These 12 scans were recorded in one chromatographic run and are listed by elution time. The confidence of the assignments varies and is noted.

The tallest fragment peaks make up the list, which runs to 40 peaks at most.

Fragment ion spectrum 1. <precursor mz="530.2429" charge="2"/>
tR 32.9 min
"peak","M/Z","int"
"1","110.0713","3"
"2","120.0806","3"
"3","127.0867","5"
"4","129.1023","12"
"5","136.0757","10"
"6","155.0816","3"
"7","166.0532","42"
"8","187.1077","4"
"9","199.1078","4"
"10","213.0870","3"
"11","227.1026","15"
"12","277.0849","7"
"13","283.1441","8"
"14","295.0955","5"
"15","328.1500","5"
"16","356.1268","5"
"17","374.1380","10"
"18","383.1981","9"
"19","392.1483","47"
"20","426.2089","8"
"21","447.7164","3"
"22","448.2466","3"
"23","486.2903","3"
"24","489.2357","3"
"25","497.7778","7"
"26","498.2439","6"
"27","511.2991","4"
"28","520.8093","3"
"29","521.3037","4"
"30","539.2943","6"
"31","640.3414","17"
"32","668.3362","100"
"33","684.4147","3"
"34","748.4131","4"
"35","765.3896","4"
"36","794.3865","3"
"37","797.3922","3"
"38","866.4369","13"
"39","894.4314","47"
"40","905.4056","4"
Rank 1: GPDRLEPEM[Oxidation] (99%)
Bonds covered: 6 of 8
Precursor neutral mass: 1058.471 Da
Fragment ions: y1 at 166.05 | y2 at 295.10 | y3 at 392.15 | y7 at 905.41 | b2 at 155.08 | b4 at 426.21 | b5 at 539.29 | b6 at 668.34 | b7 at 765.39 | b7++ at 383.20 | b8 at 894.43 | b8++ at 447.72 | y2-H2O at 277.08 | y3-CH4SO at 328.15 | y3-H2O at 374.14 | a2 at 127.09 | a5 at 511.30 | a6 at 640.34 | a8 at 866.44 | precursor-CH4SO++ at 498.24 | int(EP-CO) at 199.11 | int(PD) at 213.09 | int(EP) at 227.10

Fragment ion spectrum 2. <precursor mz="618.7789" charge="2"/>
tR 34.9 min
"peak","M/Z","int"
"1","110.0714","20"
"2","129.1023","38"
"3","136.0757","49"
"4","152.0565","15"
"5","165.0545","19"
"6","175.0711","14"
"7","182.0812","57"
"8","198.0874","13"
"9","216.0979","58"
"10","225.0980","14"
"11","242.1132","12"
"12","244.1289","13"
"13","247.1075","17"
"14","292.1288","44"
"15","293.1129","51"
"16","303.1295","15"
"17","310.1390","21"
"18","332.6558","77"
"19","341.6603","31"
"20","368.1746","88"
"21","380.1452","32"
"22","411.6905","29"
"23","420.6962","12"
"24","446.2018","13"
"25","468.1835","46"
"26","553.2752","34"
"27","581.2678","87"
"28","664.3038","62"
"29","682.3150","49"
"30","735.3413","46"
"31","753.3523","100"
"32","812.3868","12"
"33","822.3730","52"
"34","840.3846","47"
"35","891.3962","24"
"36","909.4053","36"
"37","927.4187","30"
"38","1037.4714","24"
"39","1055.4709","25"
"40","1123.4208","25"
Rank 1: HSDQITASSQY (99%)
Bonds covered: 8 of 10
Precursor neutral mass: 1235.543 Da
Fragment ions: y1 at 182.08 | y2 at 310.14 | b2 at 225.10 | b4 at 468.18 | b5 at 581.27 | b6 at 682.32 | b6++ at 341.66 | b7 at 753.35 | b8 at 840.38 | b8++ at 420.70 | b9 at 927.42 | b10 at 1055.47 | y2-H2O at 292.13 | y2-NH3 at 293.11 | y3-NH3 at 380.15 | b6-H2O at 664.30 | b6-H2O++ at 332.66 | b7-H2O at 735.34 | b7-H2O++ at 368.17 | b8-H2O at 822.37 | b8-H2O++ at 411.69 | b9-H2O at 909.41 | b10-H2O at 1037.47 | a5 at 553.28 | a8 at 812.39 | int(SS) at 175.07 | int(SQ-H2O) at 198.09 | int(SQ) at 216.10 | int(SSQ) at 303.13 | Imm-H at 110.07 | Imm-Y at 136.08

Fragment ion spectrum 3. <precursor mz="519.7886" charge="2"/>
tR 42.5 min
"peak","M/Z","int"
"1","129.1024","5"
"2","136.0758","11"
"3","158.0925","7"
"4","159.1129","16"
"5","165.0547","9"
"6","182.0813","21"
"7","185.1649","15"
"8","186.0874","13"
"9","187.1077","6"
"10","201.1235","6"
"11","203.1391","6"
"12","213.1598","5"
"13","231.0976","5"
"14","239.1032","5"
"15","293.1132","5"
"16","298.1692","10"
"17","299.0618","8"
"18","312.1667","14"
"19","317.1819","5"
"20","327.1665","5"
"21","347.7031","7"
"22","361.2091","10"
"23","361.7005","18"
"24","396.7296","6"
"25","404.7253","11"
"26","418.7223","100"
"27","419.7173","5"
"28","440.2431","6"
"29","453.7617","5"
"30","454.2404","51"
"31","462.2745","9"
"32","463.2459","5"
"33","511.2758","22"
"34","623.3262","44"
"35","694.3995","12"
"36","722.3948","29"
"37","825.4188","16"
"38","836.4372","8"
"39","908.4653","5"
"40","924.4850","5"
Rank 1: DLRTHVNAI (99%)
Bonds covered: 5 of 8
Precursor neutral mass: 1037.563 Da
Fragment ions: y2 at 203.14 | y3 at 317.18 | y8++ at 462.27 | b5 at 623.33 | b5++ at 312.17 | b6 at 722.39 | b6++ at 361.70 | b7 at 836.44 | b7++ at 418.72 | b8++ at 454.24 | y7-H2O++ at 396.73 | y8-NH3++ at 453.76 | a2 at 201.12 | a6 at 694.40 | precursor-NH3++ at 511.28 | int(NA-CO) at 158.09 | int(NA) at 186.09

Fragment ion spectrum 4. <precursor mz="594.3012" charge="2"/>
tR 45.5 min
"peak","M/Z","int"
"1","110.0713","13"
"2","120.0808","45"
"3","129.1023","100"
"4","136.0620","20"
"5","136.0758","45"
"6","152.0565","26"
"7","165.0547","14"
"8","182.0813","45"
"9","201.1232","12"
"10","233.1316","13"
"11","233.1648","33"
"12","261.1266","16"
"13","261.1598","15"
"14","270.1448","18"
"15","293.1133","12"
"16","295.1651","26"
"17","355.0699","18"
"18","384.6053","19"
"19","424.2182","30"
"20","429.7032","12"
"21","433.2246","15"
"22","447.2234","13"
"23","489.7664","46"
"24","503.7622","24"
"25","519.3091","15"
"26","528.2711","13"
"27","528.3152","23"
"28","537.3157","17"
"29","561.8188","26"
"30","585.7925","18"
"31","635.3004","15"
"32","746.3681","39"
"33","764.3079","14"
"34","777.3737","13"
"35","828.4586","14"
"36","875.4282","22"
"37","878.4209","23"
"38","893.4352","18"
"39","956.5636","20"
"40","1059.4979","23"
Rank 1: KTDTDGKFLY (90%)
Bonds covered: 4 of 9
Precursor neutral mass: 1186.588 Da
Fragment ions: y1 at 182.08 | y2 at 295.17 | y9 at 1059.50 | b7 at 746.37 | b8 at 893.44 | b8++ at 447.22 | b9++ at 503.76 | b8-H2O at 875.43 | precursor-NH3++ at 585.79 | Imm-F at 120.08 | Imm-Y at 136.08

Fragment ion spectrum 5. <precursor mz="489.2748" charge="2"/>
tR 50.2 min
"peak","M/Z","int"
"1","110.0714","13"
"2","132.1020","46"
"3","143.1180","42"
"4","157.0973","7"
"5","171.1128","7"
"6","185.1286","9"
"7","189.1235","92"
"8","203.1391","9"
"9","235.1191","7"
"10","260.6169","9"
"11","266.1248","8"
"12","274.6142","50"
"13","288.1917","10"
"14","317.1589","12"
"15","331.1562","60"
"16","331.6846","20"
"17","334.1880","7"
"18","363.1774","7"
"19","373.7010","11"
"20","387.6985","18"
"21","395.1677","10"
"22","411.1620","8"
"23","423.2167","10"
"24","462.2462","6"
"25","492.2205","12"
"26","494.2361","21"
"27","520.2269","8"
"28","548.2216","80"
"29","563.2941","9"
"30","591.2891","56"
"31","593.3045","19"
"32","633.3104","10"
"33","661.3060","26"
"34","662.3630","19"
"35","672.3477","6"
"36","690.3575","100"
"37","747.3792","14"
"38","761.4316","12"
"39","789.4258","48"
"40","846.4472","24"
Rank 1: VPHQEVVGL (99%)
Bonds covered: 6 of 8
Precursor neutral mass: 976.535 Da
Fragment ions: y1 at 132.10 | y2 at 189.12 | y3 at 288.19 | b3 at 334.19 | b4 at 462.25 | b5 at 591.29 | b6 at 690.36 | b7 at 789.43 | b8 at 846.45 | y2-H2O at 171.11 | b6-H2O at 672.35 | a5 at 563.29 | a6 at 662.36 | a7 at 761.43 | int(VG) at 157.10 | int(PH) at 235.12 | int(HQ) at 266.12 | int(PHQ) at 363.18 | int(HQE) at 395.17 | int(PHQE) at 492.22 | int(HQEV) at 494.24 | Imm-H at 110.07

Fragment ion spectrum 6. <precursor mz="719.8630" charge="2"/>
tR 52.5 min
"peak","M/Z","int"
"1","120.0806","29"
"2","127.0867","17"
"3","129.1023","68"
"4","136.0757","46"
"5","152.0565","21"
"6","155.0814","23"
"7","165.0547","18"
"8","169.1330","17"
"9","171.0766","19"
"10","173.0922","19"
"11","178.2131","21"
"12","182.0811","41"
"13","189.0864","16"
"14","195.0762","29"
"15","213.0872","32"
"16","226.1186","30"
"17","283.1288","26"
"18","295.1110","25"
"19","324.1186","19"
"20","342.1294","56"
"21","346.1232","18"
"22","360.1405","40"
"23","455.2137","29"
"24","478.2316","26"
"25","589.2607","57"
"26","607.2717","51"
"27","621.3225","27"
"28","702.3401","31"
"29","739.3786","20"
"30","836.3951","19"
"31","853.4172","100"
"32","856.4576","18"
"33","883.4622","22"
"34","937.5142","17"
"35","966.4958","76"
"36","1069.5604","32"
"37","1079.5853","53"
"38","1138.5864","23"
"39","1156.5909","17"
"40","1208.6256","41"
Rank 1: ETELINRVNSTY (99%)
Bonds covered: 9 of 11
Precursor neutral mass: 1437.711 Da
Fragment ions: y1 at 182.08 | y2 at 283.13 | y6 at 739.38 | y7 at 853.42 | y8 at 966.50 | y9 at 1079.59 | y10 at 1208.63 | b3 at 360.14 | b7 at 856.46 | b9 at 1069.56 | b10 at 1156.59 | y7-NH3 at 836.40 | b2-H2O at 213.09 | b3-H2O at 342.13 | b4-H2O at 455.21 | b8-H2O at 937.51 | b10-H2O at 1138.59 | int(ST-H2O) at 171.08 | int(ST) at 189.09 | Imm-Y at 136.08

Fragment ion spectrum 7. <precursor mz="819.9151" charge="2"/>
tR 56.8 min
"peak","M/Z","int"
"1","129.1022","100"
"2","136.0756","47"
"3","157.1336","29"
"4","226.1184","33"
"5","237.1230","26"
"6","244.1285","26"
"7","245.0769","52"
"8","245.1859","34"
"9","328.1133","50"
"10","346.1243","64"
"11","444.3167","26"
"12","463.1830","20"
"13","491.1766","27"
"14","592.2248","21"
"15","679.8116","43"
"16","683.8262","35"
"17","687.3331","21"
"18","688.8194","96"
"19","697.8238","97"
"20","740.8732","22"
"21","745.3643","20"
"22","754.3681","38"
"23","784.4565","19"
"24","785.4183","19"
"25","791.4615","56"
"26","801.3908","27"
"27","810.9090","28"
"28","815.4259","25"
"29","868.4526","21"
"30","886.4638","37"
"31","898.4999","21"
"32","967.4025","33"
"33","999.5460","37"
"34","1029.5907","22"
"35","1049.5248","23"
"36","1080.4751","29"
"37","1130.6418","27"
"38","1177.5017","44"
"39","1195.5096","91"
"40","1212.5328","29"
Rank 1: EDTYTNKDLDKALL (99%)
Bonds covered: 9 of 13
Precursor neutral mass: 1637.816 Da
Fragment ions: y2 at 245.19 | y4 at 444.32 | y9 at 1029.59 | y10 at 1130.64 | b2 at 245.08 | b3 at 346.12 | b8 at 967.40 | b9 at 1080.48 | b10 at 1195.51 | b12++ at 697.82 | b13++ at 754.37 | b3-H2O at 328.11 | b4-H2O at 491.18 | b5-H2O at 592.22 | b10-H2O at 1177.50 | b12-H2O++ at 688.82 | b13-H2O++ at 745.36 | precursor-H2O++ at 810.91 | int(KD) at 244.13 | Imm-Y at 136.08

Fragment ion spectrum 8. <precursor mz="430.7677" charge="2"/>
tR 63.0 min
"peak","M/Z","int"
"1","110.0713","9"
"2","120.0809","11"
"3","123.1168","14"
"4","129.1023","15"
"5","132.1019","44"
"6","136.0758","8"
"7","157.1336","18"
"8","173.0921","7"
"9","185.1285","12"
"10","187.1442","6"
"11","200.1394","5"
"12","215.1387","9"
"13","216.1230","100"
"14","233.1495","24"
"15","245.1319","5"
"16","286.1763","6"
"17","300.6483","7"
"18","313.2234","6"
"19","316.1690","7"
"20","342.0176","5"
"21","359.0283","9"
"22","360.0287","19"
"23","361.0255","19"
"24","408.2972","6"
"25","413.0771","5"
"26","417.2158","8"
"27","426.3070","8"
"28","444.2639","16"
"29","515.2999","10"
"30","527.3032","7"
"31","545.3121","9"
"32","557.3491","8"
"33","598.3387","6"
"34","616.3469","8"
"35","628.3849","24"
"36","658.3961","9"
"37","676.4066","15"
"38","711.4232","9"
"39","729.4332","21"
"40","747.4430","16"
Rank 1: LAKLMATL (99%)
Bonds covered: 7 of 7
Precursor neutral mass: 859.521 Da
Fragment ions: y1 at 132.10 | y2 at 233.15 | y6 at 676.41 | y7 at 747.44 | b2 at 185.13 | b3 at 313.22 | b4 at 426.31 | b5 at 557.35 | b6 at 628.38 | b7 at 729.43 | y2-H2O at 215.14 | y3-H2O at 286.18 | y4-H2O at 417.22 | y6-H2O at 658.40 | b4-H2O at 408.30 | b7-H2O at 711.42 | a2 at 157.13 | int(AT) at 173.09 | int(AK) at 200.14 | int(LM) at 245.13 | int(LMA) at 316.17 | int(AKLM) at 444.26

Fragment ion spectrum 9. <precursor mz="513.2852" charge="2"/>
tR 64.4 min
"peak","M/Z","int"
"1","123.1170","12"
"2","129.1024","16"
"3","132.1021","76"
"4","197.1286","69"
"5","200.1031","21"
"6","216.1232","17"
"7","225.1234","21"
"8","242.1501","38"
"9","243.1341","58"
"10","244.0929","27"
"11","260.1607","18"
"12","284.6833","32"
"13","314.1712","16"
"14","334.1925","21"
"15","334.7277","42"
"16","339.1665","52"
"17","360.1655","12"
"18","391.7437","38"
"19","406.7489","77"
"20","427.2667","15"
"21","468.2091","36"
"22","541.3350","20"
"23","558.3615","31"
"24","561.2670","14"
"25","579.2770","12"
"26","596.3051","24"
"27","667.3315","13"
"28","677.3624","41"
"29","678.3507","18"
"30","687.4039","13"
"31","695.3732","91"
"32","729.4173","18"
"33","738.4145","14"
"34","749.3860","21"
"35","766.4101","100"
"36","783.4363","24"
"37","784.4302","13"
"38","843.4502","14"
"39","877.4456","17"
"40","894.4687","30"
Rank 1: [Gln->pyro-Glu]-QLNEKVAQL (99%)
Bonds covered: 7 of 8
Precursor neutral mass: 1024.556 Da
Fragment ions: y1 at 132.10 | y2 at 260.16 | y5 at 558.36 | y6 at 687.40 | b2 at 225.12 | b3 at 339.17 | b4 at 468.21 | b5 at 596.31 | b6 at 695.37 | b7 at 766.41 | b8 at 894.47 | y2-H2O at 242.15 | y2-NH3 at 243.13 | y3-NH3 at 314.17 | y5-NH3 at 541.34 | y7-H2O at 783.44 | b5-NH3 at 579.28 | b6-H2O at 677.36 | b6-NH3 at 678.35 | b7-NH3 at 749.39 | b8-NH3 at 877.45 | a2 at 197.13 | a7 at 738.41 | int(AQ) at 200.10 | int(NE) at 244.09 | int(KVAQ) at 427.27

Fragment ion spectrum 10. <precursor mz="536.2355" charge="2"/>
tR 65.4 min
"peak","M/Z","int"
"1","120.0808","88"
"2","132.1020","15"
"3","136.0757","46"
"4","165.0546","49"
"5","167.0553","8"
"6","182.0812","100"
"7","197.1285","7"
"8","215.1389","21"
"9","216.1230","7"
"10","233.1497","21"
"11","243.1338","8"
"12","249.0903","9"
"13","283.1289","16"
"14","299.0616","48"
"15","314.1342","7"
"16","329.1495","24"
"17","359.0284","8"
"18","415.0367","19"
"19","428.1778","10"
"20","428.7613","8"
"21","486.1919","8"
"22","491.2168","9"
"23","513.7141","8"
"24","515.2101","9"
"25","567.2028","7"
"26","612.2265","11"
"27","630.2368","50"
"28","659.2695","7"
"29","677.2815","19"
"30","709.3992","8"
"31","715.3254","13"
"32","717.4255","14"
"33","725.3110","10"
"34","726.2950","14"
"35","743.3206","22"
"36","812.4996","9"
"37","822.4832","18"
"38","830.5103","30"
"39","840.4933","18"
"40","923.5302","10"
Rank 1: PSENSDLFY (99%)
Bonds covered: 6 of 8
Precursor neutral mass: 1070.456 Da
Fragment ions: y1 at 182.08 | y2 at 329.15 | b3 at 314.13 | b4 at 428.18 | b5 at 515.21 | b6 at 630.24 | b7 at 743.32 | b6-H2O at 612.23 | b7-H2O at 725.31 | b7-NH3 at 726.30 | a7 at 715.33 | Imm-F at 120.08 | Imm-Y at 136.08

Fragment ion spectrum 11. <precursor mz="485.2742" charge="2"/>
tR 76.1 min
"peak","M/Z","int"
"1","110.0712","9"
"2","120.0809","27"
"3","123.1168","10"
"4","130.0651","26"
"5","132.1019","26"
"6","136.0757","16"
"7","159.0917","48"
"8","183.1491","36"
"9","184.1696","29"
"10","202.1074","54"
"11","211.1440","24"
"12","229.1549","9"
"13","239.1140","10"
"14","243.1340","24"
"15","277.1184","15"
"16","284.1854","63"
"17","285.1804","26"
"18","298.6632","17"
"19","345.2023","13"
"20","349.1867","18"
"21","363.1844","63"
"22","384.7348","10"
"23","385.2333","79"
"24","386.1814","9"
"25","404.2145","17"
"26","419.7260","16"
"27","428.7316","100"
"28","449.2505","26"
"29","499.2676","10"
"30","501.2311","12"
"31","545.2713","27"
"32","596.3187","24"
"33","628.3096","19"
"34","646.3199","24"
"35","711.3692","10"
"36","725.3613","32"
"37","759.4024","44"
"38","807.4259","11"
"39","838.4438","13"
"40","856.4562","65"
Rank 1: LPLTHFEL (99%)
Bonds covered: 5 of 7
Precursor neutral mass: 968.534 Da
Fragment ions: y1 at 132.10 | y4 at 545.27 | y5 at 646.32 | y6 at 759.40 | y7 at 856.46 | y7++ at 428.73 | b2 at 211.14 | b7 at 838.44 | b7++ at 419.73 | y2-H2O at 243.13 | y5-H2O at 628.31 | a2 at 183.15 | int(TH) at 239.11 | int(FE) at 277.12 | int(THF) at 386.18 | int(PLTH) at 449.25 | int(LTHF) at 499.27 | int(PLTHF) at 596.32 | int(PLTHFE) at 725.36 | Imm-H at 110.07 | Imm-F at 120.08

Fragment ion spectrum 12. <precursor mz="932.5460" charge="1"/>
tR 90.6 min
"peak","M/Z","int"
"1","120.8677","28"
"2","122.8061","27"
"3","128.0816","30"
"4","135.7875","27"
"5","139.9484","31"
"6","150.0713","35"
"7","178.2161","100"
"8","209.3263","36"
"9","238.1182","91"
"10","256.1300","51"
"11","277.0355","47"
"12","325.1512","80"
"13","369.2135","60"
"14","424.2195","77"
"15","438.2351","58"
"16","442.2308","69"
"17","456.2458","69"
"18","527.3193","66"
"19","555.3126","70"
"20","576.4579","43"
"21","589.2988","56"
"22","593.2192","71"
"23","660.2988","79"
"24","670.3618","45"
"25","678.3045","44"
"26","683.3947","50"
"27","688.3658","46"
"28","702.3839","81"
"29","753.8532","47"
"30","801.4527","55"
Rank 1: LPSASVFVL (60%); else GALDVVFVI (40%)
Precursor neutral mass: 931.539 Da
Fragment ions (best match): b4 at 369.21 | b5 at 456.25 | b6 at 555.31 | b7 at 702.38 | b8 at 801.45 | b5-H2O at 438.24 | a6 at 527.32 | int(PSA-H2O) at 238.12 | int(PSA) at 256.13 | int(PSASV) at 442.23 | int(PSASVF) at 589.30

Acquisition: Taxon: Homo sapiens. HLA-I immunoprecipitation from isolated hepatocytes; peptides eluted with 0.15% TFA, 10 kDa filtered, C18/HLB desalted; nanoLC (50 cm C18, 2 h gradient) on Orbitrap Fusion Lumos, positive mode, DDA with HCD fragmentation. Sample details: extract: HLA-I bound peptides (immunoprecipitation). The spectra come from peptides that were not subjected to protease digestion. Recorded with HCD fragmentation (instrument: Orbitrap Fusion Lumos).